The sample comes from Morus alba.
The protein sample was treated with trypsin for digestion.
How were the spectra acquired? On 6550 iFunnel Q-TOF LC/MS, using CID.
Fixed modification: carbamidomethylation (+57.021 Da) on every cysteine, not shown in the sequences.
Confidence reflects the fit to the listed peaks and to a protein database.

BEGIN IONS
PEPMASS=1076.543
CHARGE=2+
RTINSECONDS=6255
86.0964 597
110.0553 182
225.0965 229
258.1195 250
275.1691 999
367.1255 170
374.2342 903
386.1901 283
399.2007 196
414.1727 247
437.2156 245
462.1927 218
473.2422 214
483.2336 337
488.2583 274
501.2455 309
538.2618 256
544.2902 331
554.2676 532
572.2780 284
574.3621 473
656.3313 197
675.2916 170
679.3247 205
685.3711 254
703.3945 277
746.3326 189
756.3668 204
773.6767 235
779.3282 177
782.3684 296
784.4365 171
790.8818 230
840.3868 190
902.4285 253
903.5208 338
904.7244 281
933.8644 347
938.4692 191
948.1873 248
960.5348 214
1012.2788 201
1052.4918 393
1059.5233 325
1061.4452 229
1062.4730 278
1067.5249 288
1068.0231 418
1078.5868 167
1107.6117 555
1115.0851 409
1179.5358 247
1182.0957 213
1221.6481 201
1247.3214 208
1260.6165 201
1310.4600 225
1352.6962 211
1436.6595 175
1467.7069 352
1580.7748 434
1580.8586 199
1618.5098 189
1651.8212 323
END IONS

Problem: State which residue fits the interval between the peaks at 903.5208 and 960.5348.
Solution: The gap comes to 57.0140. The residue that fits is glycine (G), residue mass 57.0215.

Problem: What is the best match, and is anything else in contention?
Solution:
* GSLGWAIDMNFGSLESLVQK (0.99)

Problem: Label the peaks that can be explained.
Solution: imm(L/I) (86.0964) | y2+ (275.1691) | y3+ (374.2342) | b5-H2O+ (483.2336) | b5+ (501.2455) | a6+ (544.2902) | b6-H2O+ (554.2676) | b6+ (572.2780) | y5+ (574.3621) | b7+ (685.3711) | y6+ (703.3945) | b8-H2O+ (782.3684) | y8+ (903.5208) | y9+ (960.5348) | p-H2O++ (1067.5249) | p-NH3++ (1068.0231) | y10+ (1107.6117) | y11+ (1221.6481) | y12+ (1352.6962) | y13+ (1467.7069) | y14+ (1580.7748) | y15+ (1651.8212)

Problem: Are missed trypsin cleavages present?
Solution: No.